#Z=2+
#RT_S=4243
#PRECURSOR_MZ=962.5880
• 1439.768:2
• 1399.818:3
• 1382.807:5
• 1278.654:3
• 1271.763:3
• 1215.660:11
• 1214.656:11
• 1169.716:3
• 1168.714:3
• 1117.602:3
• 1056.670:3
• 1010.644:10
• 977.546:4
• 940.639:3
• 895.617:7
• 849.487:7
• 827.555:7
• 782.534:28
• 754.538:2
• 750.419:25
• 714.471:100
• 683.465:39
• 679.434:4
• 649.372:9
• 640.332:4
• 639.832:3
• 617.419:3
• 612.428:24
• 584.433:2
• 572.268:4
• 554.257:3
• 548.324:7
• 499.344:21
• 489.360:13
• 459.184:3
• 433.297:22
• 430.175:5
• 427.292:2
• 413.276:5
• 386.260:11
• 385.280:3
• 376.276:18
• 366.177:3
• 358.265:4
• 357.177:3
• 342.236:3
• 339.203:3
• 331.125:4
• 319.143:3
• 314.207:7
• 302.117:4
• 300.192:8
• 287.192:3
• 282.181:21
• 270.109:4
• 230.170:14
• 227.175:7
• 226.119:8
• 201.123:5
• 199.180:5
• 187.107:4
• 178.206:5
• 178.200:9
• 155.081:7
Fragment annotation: b2 = 187.11, whole tag = 230.17, b3-H2O = 282.18, b3 = 300.19, internal SIL = 314.21, internal SQD = 331.13, internal IPQ = 339.20, internal QDL = 357.18, y1-H2O = 358.27, y1 = 376.28, a4 = 385.28, b4 = 413.28, internal SILI = 427.29, y2 = 489.36, y3 = 617.42, y4 = 714.47, y5 = 827.56, y6 = 940.64
Suggested sequence: VSILIGASQDLIPQLK[TMT6plex]
Estimated confidence: confident
Formula: C85[13C]4H155N20[15N]O25; Explained intensity: 38%; Backbone bonds with an ion: 9 of 15; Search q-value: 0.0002; Protein's organism: Mus musculus; Measured neutral mass: 1923.161 Da; Residues the ladder does not order: V1-S2, I5-D10

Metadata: This sample is of Mus musculus origin. Digest: trypsin. Instrument used: Orbitrap Fusion Lumos. Fragmentation used: HCD.